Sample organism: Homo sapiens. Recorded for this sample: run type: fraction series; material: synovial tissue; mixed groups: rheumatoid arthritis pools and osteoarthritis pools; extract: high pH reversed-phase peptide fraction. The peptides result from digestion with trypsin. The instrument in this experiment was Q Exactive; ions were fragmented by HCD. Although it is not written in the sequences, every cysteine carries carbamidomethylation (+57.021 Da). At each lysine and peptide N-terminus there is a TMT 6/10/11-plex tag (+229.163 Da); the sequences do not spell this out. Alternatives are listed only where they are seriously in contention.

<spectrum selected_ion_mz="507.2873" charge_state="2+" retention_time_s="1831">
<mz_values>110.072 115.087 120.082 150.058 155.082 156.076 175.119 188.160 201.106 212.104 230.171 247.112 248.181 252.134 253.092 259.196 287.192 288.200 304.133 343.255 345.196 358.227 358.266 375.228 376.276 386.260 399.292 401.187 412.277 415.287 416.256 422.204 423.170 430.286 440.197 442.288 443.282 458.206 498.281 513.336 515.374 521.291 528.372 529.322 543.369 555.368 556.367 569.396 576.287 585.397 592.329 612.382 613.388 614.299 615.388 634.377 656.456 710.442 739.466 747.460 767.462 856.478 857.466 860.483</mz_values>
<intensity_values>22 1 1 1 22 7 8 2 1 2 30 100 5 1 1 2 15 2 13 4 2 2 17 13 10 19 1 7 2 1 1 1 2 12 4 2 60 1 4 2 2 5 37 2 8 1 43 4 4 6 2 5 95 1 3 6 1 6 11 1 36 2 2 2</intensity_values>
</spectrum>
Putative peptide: GVGLGPGPM
P(correct): 0.99
Modified residues: only the fixed ones | Precursor error: +2.2 ppm | Explained intensity: 77% | Bond coverage: 8 of 8 | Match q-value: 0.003 | Neutral mass: 1012.560 Da | Order not shown by the fragments: none
Identified fragments: y1 (150.058); internal GP (155.082); internal GPG (212.104); whole tag (230.171); y2 (247.112); internal PGP (252.134); a1 (259.196); b1 (287.192); y3 (304.133); a2 (358.266); b2 (386.260); y4 (401.187); a3 (415.287); b3 (443.282); y5 (458.206); prec-18(2+) (498.281); a4 (528.372); b4 (556.367); a5 (585.397); b5 (613.388); b6 (710.442); a7 (739.466); b7 (767.462)